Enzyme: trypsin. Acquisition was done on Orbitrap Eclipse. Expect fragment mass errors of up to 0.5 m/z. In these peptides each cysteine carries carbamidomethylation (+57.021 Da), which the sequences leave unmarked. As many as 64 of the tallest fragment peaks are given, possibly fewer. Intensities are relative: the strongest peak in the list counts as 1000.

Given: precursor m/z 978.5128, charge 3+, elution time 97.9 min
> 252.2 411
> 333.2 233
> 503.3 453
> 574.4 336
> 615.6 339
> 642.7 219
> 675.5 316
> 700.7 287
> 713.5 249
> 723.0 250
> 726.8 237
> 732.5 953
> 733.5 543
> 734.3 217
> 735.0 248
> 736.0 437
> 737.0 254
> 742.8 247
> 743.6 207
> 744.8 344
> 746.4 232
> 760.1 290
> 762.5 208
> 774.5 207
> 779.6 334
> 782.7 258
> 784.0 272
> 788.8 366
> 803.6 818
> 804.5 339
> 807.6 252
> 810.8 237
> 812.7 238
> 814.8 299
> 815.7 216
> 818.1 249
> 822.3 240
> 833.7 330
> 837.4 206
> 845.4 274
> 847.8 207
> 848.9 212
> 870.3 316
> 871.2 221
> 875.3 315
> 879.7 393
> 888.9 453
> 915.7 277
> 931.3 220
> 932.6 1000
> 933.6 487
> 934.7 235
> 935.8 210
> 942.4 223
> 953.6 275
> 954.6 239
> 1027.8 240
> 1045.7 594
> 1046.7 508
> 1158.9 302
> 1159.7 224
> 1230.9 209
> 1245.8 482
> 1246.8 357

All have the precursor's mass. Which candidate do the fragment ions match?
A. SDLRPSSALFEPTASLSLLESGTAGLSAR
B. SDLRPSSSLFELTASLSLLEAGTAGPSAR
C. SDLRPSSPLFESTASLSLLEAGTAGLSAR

Selected: C, SDLRPSSPLFESTASLSLLEAGTAGLSAR. How many b and y ions match? 10 for A, 3 for B and 18 for C.

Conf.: 99%
Peak identities: y3 = 333.2, y5 = 503.3, y6 = 574.4, y7 = 675.5, y8 = 732.5, y9 = 803.6, y10 = 932.6, y11 = 1045.7, y12 = 1158.9, y13 = 1245.8, b9 = 953.6, b11 2+ = 615.6, b14 2+ = 744.8, b15 2+ = 788.8, b17 2+ = 888.9, b14-H2O 2+ = 736.0, b15-H2O 2+ = 779.6, b17-H2O 2+ = 879.7, y8 isotope = 733.5, y9 isotope = 804.5, y10 isotope = 933.6, y12 isotope = 1159.7, y13 isotope = 1246.8